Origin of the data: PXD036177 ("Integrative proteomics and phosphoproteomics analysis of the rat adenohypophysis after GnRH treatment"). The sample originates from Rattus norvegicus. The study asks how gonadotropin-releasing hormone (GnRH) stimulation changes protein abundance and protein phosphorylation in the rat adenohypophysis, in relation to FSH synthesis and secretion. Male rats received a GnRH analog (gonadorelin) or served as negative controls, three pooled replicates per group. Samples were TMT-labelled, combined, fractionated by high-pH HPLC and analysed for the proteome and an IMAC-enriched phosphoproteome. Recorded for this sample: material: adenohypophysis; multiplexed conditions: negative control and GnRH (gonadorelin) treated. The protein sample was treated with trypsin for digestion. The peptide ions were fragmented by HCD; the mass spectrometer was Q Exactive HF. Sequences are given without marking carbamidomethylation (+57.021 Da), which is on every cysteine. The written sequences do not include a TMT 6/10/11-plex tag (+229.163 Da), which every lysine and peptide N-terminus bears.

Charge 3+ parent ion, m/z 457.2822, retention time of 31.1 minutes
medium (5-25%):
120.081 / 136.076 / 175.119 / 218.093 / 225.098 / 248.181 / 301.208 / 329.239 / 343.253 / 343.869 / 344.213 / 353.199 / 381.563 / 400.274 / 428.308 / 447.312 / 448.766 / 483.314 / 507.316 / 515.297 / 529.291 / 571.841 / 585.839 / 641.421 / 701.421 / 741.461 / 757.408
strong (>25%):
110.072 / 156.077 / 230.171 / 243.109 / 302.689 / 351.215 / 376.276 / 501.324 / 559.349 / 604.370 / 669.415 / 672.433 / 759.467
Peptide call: AVTPAPPMK
Est. probability: 99%
Theoretical neutral mass: 1368.8205 Da; Explained intensity: 44%; Measured neutral mass: 1368.825 Da; Order not fixed by the main ion series: P4-A5
Fragment ions: 376.28: y1, 507.32: y2, 604.37: y3, 302.69: y3 2+, 701.42: y4, 351.22: y4 2+, 301.21: b1, 400.27: b2, 501.32: b3, 669.42: b5, 483.31: b3-H2O, 641.42: a5, 230.17: tag ion